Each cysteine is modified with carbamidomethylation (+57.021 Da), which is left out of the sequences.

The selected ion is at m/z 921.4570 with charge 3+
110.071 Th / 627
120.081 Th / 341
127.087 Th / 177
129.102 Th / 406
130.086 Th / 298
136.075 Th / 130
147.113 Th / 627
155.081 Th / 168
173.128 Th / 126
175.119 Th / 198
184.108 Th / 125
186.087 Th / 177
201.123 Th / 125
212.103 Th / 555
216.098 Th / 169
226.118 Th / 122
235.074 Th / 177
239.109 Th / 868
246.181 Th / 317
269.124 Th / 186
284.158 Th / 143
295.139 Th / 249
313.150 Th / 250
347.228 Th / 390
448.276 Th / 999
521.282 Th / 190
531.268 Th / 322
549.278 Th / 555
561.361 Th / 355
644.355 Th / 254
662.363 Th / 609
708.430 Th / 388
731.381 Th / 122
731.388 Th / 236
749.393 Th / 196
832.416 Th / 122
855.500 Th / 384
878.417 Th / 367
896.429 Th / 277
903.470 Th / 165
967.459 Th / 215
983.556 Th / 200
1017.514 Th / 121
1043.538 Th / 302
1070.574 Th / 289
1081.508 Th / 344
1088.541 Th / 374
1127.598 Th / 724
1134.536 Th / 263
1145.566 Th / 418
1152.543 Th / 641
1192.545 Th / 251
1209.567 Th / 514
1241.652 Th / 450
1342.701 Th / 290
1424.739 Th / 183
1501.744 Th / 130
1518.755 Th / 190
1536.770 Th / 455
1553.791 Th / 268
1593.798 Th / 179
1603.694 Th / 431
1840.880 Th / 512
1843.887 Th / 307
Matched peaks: y4+ (448.276); y10+ (1127.598); b12+ (1152.543); Imm-H (110.071); y1+ (147.113); b7+ (662.363); int PN (212.103); b6+ (549.278); b13+ (1209.567); y14-NH3+ (1536.770); y11+ (1241.652); b13-CH4SO+ (1145.566); y1-H2O+ (129.102); y3+ (347.228); y6+ (708.430); y7+ (855.500); b12-CH4SO+ (1088.541); b9-H2O+ (878.417); y5+ (561.361); b11+ (1081.508); Imm-F (120.081); b6-H2O+ (531.268); y2+ (246.181); y1-NH3+ (130.086); y12+ (1342.701); b9+ (896.429); y14+ (1553.791); b12-H2O+ (1134.536); b7-H2O+ (644.355); b13-NH3+ (1192.545); int PNT (313.150); int PNT-H2O (295.139); b10+ (967.459); y8+ (983.556); b8+ (749.393); a6+ (521.282); int GPN (269.124); y15-NH3+ (1593.798); int AN (186.087); int GP-CO (127.087); int SM[Oxidation] (235.074); int NT (216.098); int GP (155.081); b10-CH4SO+ (903.470); int LS-CO (173.128); int LS (201.123); int PN-CO (184.108); int AGP (226.118); b8-H2O+ (731.381); y16-H2O++ (832.416); b11-CH4SO+ (1017.514)
Putative peptide: HTGPGVLSM[Oxidation]ANAGPNTNGSQFFITTVK (0.99)
Monoisotopic mass: 2761.3494 Da
Error: -0.1 ppm
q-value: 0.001
Precursor neutral mass: 2761.349 Da

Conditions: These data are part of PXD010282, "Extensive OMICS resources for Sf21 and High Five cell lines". Species listed for the study: Spodoptera frugiperda and Trichoplusia ni. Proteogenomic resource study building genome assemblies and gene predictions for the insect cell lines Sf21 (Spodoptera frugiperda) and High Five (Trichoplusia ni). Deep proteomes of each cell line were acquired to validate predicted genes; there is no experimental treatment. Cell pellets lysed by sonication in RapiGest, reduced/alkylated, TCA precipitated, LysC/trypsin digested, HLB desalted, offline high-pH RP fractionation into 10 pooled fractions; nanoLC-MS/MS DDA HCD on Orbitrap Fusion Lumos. Conditions of this sample: strain: Sf21; material: cells; extract: tryptic peptides, high pH reversed-phase prefractionated; method: MaxQuant Andromeda peak list, HCD FTMS. The enzyme used for digestion was trypsin. Fragment m/z values are singly charged equivalents where a charge could be assigned, and as recorded otherwise.